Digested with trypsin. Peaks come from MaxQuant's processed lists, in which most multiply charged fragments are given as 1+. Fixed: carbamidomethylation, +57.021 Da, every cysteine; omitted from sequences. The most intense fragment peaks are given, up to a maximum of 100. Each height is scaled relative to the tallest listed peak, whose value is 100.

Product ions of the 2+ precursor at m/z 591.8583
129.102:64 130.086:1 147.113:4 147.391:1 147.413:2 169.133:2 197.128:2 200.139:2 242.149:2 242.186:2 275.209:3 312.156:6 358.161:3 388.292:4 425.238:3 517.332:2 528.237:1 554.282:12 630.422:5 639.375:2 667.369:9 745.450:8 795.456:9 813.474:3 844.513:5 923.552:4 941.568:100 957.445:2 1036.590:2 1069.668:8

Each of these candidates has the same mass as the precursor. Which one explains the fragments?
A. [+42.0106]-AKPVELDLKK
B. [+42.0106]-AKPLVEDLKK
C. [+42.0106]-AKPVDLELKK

The peptide is [+42.0106]-AKPVDLELKK (C).

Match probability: 0.99
Peak assignments: {"129.102": "y1-H2O", "130.086": "y1-NH3", "147.113": "y1", "169.133": "PV-CO internal", "197.128": "PV internal", "242.149": "b2", "242.186": "LK internal", "275.209": "y2", "312.156": "PVD internal", "358.161": "DLE internal", "388.292": "y3", "425.238": "PVDL internal", "517.332": "y4", "554.282": "PVDLE internal", "630.422": "y5", "667.369": "PVDLEL internal", "745.450": "y6", "844.513": "y7", "923.552": "y8-H2O", "941.568": "y8", "1036.590": "b9", "1069.668": "y9"}